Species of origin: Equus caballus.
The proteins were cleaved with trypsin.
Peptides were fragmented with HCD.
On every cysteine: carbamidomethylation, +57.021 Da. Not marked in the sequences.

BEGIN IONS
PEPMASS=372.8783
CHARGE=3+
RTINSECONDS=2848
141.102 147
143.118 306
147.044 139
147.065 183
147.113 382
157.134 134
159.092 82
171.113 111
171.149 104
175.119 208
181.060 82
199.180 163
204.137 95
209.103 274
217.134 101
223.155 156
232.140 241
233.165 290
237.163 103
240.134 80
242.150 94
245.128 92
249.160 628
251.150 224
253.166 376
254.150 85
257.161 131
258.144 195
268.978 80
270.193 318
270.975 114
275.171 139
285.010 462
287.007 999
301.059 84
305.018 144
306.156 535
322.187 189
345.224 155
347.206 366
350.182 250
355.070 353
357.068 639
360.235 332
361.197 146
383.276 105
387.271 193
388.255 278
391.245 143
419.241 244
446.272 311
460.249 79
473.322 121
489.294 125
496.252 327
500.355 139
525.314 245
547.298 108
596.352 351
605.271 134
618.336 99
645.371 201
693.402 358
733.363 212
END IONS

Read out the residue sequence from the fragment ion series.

A neutral mass of 1115.613 Da follows from the precursor at m/z 372.8783 with charge 3+.

Beginning at water plus a proton (19.018), read the y ions from the C-terminus:
y1 147.113: +128.095 = K
y2 275.171: +128.058 = Q
y3 388.255: +113.084 = L/I
y4 525.314: +137.059 = H
y5 596.352: +71.038 = A
y6 693.402: +97.050 = P
Interval from the last y ion to the full peptide (MH+): 423.22 = a gap, left open

Combined: [gap 423.22]PAHLQK. These steps give only the mass of each gap. L stands for leucine or isoleucine, which have the same mass.

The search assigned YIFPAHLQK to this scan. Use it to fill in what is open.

423.22: YIF, 423.216 by calculation
The whole peptide comes to 1115.613 Da, against 1115.613 measured.

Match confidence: very high
Annotation:
mz,ion
147.113,y1
249.160,a2
257.161,y2-H2O
258.144,y2-NH3
275.171,y2
306.156,internal-PAH
322.187,internal-AHL
347.206,y6^2
388.255,y3
419.241,internal-PAHL
525.314,y4
547.298,internal-PAHLQ
596.352,y5
693.402,y6
Another precursor seems to contribute: IRIFDLGRK, charge 3, m/z 373.23; its peaks: b2 270.193, y3 360.235, b3 383.276, y4 473.322, b5 645.371